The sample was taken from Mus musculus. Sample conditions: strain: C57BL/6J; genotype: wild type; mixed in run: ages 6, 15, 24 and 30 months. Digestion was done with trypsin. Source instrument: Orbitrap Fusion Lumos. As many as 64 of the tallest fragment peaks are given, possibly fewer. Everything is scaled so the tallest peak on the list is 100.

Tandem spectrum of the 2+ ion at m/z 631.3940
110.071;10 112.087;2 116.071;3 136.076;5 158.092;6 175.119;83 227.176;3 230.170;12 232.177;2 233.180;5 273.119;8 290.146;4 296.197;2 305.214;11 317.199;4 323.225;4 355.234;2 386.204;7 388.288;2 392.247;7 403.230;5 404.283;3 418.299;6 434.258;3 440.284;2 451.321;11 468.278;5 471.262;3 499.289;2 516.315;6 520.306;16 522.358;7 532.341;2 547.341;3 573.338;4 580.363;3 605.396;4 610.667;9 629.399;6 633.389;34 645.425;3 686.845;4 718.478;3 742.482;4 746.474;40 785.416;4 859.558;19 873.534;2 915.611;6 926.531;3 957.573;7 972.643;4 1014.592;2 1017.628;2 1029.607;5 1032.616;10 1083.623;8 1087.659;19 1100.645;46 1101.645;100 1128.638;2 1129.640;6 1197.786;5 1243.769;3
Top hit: [+304.2071]-SQLLIIDR, probability 60% or [+304.2071]-SQLLILDR, probability 35%
These differ only by I and L, which have the same mass.
Observed mass: 1260.773 Da
Labelled peaks (best match): R-NH3 immonium at 112.087, y1-NH3+ at 158.092, y1+ at 175.119, LL internal at 227.176, y2-NH3+ at 273.119, y2+ at 290.146, intact tag at 305.214, QLL internal at 355.234, y3-NH3+ at 386.204, b1+ at 392.247, y3+ at 403.230, y4-NH3+ at 499.289, y4+ at 516.315, b2+ at 520.306, a3+ at 605.396, y5+ at 629.399, b3+ at 633.389, a4+ at 718.478, y6+ at 742.482, b4+ at 746.474, b5+ at 859.558, b6+ at 972.643